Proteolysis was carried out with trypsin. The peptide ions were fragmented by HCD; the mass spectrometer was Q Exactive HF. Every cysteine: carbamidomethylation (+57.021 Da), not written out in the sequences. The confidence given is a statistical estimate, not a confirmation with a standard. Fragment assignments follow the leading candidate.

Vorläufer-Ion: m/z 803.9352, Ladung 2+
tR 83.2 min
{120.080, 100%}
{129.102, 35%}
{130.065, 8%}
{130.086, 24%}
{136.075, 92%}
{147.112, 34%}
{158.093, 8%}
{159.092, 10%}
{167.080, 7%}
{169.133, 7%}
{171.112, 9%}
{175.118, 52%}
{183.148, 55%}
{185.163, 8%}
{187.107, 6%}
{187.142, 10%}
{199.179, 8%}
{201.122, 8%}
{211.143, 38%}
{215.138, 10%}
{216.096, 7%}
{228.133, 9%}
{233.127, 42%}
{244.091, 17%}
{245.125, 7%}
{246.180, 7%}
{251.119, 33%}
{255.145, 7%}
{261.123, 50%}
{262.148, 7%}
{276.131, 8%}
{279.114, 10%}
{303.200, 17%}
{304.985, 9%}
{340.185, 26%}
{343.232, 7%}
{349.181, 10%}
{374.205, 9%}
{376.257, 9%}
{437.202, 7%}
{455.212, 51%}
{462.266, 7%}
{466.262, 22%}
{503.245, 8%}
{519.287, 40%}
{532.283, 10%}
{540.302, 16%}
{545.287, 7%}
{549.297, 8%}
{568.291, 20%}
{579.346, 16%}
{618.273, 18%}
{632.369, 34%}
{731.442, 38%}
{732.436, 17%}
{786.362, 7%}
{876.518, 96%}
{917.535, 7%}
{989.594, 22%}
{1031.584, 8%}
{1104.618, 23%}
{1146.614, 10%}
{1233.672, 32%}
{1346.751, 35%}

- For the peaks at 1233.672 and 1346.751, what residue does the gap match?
  A gap of 113.079 fits leucine or isoleucine (L/I), residue mass 113.084.

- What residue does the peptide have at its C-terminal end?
  K, lysine.

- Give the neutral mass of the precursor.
  That works out to 1605.856 Da: (m/z − 1.00728) × 2.

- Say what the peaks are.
  147.112 y1+ +K
246.180 y2+ +V
303.200 y3+ +G
466.262 y4+ +Y
579.346 y5+ +L
876.518 y8+ +PSL
989.594 y9+ +L
1104.618 y10+ +D
1233.672 y11+ +E
1346.751 y12+ +L
261.123 b2+ +YP
374.205 b3+ +L
503.245 b4+ +E
618.273 b5+ +D
129.102 y1-H2O+
130.086 y1-NH3+
233.127 a2+
340.185 internal PLE
455.212 internal PLED
568.291 internal PLEDL
136.075 Y immonium

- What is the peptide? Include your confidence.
  YPLEDLPSLLYGVK (firm)

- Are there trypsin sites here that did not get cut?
  None were missed.